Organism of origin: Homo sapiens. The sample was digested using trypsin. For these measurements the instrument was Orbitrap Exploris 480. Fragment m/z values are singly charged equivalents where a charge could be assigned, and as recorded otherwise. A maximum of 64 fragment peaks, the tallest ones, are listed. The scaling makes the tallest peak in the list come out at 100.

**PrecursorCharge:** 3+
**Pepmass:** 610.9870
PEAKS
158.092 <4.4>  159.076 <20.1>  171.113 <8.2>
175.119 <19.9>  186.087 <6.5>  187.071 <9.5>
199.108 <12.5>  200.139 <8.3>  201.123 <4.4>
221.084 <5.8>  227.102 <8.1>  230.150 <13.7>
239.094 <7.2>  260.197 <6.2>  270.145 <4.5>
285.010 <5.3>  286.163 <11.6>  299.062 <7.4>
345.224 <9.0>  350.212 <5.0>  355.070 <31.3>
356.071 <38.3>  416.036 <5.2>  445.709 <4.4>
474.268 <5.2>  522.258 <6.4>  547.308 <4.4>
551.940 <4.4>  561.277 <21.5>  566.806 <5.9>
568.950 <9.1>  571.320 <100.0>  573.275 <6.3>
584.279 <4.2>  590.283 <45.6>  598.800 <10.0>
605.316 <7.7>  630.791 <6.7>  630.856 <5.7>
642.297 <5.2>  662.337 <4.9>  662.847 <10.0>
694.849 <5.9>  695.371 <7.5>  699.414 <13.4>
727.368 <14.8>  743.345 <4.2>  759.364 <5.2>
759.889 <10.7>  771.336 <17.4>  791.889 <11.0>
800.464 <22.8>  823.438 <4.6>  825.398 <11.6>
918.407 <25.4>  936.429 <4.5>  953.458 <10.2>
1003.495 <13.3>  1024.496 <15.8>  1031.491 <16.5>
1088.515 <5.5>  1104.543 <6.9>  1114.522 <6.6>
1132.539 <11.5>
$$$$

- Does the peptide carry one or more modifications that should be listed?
  No, none.

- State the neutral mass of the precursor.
  Subtract 1.00728 from the m/z and multiply the result by 3: 1829.939 Da.

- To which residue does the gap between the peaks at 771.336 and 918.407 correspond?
  The gap comes to 147.071. The residue that fits is phenylalanine (F), residue mass 147.068.

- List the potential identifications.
  ANANRDEFLTKPEVAR [0.99]

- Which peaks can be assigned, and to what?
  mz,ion
158.092,a2
175.119,y1
186.087,b2
286.163,y5^2+
345.224,y3
350.212,y6^2+
474.268,y4
571.320,y5
605.316,p-17^3+
642.297,b6
699.414,y6
743.345,a7
771.336,b7
800.464,y7
823.438,y14^2+
918.407,b8
1003.495,a9
1031.491,b9
1104.543,a10
1114.522,b10-18
1132.539,b10

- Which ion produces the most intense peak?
  The annotation at m/z 571.320 is y5, which stands for the last 5 residues (PEVAR), charge 1+.

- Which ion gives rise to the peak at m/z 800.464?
  Assignment for m/z 800.464: y7, i.e. the last 7 residues (TKPEVAR), charge 1+.